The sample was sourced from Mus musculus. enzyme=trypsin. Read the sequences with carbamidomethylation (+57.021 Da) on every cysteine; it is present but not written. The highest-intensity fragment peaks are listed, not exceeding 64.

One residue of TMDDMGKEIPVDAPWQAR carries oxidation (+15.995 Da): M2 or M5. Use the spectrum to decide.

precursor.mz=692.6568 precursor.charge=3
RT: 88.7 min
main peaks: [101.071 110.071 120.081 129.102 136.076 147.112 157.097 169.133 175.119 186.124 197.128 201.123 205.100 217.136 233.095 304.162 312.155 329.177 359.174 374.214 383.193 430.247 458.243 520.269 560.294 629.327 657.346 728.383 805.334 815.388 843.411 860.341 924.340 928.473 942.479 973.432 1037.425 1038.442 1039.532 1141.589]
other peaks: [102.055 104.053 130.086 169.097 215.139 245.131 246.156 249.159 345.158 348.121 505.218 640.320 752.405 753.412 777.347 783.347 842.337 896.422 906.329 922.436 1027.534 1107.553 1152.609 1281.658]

The site turns out to be M5: TMDDM(ox)GKEIPVDAPWQAR. The observation of b_2 at 233.095, b_3 at 348.121 and y_16²⁺ at 922.436 is consistent with M5 and inconsistent with M2.

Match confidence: 99%
Interpreted peaks:
immonium Q: 101.071
immonium E: 102.055
immonium M: 104.053
int. AP: 169.097
int. PV-CO: 169.133
y_1: 175.119
int. GK: 186.124
int. PV: 197.128
a_2: 205.100
b_2: 233.095
y_2: 246.156
int. PVD: 312.155
y_5²⁺: 329.177
b_3: 348.121
y_3: 374.214
int. PVDA: 383.193
y_9²⁺: 520.269
y_4: 560.294
y_5-NH3: 640.320
y_5: 657.346
y_6: 728.383
y_7: 843.411
b_8-CH4SO: 860.341
b_8-H2O: 906.329
y_16²⁺: 922.436
b_8: 924.340
y_8: 942.479
b_9-CH4SO: 973.432
b_9: 1037.425
y_9: 1039.532
y_10: 1152.609
y_11: 1281.658